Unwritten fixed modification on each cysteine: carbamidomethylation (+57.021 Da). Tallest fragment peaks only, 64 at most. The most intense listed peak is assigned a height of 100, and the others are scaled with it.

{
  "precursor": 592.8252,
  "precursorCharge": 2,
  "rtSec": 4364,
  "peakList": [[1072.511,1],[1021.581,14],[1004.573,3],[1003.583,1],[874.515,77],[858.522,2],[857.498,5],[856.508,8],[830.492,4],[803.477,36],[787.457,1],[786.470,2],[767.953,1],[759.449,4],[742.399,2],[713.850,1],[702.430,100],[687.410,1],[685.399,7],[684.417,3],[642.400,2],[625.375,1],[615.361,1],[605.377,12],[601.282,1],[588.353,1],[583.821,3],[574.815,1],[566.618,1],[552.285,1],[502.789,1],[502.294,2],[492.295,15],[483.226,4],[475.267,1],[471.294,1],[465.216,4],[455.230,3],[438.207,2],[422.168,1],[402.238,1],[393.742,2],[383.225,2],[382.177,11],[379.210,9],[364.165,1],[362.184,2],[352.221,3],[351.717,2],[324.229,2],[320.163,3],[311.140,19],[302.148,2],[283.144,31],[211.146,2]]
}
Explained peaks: [(211.146, "int PL"), (283.144, "a2"), (302.148, "int FAT-H2O"), (311.140, "b2"), (320.163, "int FAT"), (324.229, "int PLL"), (351.717, "y6(2+)"), (362.184, "y3-NH3"), (364.165, "b3-H2O"), (379.210, "y3"), (382.177, "b3"), (402.238, "y7(2+)"), (455.230, "a4"), (465.216, "b4-H2O"), (471.294, "int PLLF"), (475.267, "y4-NH3"), (483.226, "b4"), (492.295, "y4"), (502.294, "y9-H2O(2+)"), (502.789, "y9-NH3(2+)"), (583.821, "parent-H2O(2+)"), (588.353, "y5-NH3"), (605.377, "y5"), (685.399, "y6-NH3"), (702.430, "y6"), (803.477, "y7"), (856.508, "y8-H2O"), (857.498, "y8-NH3"), (874.515, "y8"), (1003.583, "y9-H2O"), (1021.581, "y9")]
Rank 1: YFATPLLFGR
Reliability: firm
Mods: none | Intensity explained: 90% | Backbone bonds with an ion: 7 of 9 | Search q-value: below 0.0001 | Measured neutral mass: 1183.636 Da | Stretches of unproven order: F8-R10

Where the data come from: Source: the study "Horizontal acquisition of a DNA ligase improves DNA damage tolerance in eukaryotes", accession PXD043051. The sample was prepared from Adineta vaga. Sample details: material: whole animal soluble protein extract. Digestion: trypsin. Instrument: timsTOF Pro.